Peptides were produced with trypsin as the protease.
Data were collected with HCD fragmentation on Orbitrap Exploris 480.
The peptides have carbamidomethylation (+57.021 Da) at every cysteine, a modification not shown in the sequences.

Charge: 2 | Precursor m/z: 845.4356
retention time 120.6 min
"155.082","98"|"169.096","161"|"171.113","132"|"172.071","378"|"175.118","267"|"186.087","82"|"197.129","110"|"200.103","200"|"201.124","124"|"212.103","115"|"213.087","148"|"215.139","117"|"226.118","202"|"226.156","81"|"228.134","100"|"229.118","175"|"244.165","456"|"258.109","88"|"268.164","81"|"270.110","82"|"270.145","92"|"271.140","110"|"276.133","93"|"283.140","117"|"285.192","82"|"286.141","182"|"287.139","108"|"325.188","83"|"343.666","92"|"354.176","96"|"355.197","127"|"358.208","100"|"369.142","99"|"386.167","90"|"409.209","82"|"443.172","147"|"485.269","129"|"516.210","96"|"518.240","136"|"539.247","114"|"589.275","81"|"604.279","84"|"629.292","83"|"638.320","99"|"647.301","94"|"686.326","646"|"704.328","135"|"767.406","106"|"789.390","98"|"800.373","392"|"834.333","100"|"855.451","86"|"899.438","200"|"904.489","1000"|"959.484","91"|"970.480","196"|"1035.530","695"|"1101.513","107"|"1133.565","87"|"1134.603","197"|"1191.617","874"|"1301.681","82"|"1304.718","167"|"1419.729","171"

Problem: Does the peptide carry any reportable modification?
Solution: No reportable modification.

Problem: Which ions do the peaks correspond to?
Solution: y1 175.118, y8 904.489, y9 1035.530, y10 1134.603, y11 1191.617, y13 1419.729, b2 172.071, b3 271.140, b4 386.167, b4-NH3 369.142, b6-NH3 539.247, b7-NH3 638.320, internal DLG 286.141, internal PVSA 355.197

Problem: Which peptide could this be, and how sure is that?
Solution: GNVDLGVMPVSAFVER
Reliability: secure, 99%
Other candidates: none in contention
Probably mixed in: AAPDGYTIGISTVSTMAVNPACNPK/3 at m/z 845.75, with y2 244.165, y3 358.208, y4 518.240, y5 589.275, y6 686.326, y7 800.373, y8 899.438, b10 959.484, y9 970.480, y10 1101.513